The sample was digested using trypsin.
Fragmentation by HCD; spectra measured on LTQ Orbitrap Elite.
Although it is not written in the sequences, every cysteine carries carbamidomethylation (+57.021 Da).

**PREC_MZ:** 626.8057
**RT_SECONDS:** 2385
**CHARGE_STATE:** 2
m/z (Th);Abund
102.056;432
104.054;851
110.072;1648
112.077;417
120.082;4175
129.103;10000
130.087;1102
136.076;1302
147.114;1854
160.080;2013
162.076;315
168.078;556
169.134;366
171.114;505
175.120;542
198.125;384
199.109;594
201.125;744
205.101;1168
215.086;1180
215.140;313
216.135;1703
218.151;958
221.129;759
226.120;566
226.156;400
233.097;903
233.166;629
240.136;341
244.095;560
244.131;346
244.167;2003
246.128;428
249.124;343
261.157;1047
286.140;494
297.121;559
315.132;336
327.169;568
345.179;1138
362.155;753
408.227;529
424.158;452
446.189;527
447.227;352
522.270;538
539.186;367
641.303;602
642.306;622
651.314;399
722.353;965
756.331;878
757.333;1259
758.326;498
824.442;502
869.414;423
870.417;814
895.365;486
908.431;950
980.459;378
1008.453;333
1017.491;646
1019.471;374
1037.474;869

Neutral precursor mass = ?
Applying (m/z − 1.00728) × 2 yields 1251.597 Da.

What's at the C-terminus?
K, lysine.

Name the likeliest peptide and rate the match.
SKEWAENFNK
Match probability: 0.99

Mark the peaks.
102.06 immonium E, 120.08 immonium F, 129.10 y1-H2O, 130.09 y1-NH3, 147.11 y1, 198.13 b2-H2O, 199.11 b2-NH3, 216.14 b2, 244.13 y2-NH3, 261.16 y2, 297.12 AEN-H2O internal, 315.13 AEN internal, 327.17 b3-H2O, 345.18 b3, 408.23 y3, 522.27 y4, 651.31 y5, 722.35 y6, 908.43 y7, 1019.47 y8-H2O, 1037.47 y8

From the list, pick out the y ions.
y1, y2, y3, y4, y5, y6, y7 and y8.

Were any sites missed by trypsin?
It contains 1, located after K2.

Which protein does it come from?
arginine--tRNA ligase (CAALFM_C101530CA, A0A1D8PCI5), residues 86 to 95.